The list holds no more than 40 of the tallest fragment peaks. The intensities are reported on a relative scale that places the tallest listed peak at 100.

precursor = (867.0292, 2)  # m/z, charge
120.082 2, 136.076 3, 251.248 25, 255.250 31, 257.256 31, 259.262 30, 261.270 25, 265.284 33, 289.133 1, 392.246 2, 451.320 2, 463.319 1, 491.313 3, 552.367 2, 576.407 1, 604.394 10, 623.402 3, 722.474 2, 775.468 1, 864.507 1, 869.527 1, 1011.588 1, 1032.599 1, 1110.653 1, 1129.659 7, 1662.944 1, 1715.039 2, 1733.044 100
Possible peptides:
1. (+304.21)-SVLPYFVATK(+304.21) (prob. 90%)
Modifications: a TMTpro tag on the N-terminus and a TMTpro tag on K10; Explained intensity: 44%; Bonds covered: 9 of 9; Protein match: Very-long-chain 3-oxoacyl-CoA reductase (Hsd17b12, G3HWX8); Residues: 229-238; Protein's organism: Cricetulus griseus; Order not fixed by the main ion series: none
Fragment ions: 1733.04 -> p, 604.39 -> b3, 1129.66 -> y7, 491.31 -> b2, 136.08 -> Y immonium, 623.40 -> y3, 451.32 -> y1, 120.08 -> F immonium, 552.37 -> y2, 722.47 -> y4, 392.25 -> b1, 864.51 -> b5, 463.32 -> a2, 869.53 -> y5, 576.41 -> a3, 1110.65 -> b7, 1032.60 -> y6, 1011.59 -> b6

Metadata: The sample is from Cricetulus griseus. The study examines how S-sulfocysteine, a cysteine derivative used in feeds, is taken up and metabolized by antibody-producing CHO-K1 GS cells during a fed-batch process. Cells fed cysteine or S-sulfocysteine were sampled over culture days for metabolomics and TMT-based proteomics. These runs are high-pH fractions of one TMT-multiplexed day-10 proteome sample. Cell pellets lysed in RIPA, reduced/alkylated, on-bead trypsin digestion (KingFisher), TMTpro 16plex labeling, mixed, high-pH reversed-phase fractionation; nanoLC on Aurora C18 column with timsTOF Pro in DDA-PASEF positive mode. Recorded for this sample: run type: fraction series; strain: CHO-K1 GS; material: cells; extract: tryptic peptides, high pH reversed-phase fraction; fraction: fraction 4. Proteolytic enzyme: trypsin. Analysis was carried out on timsTOF Pro.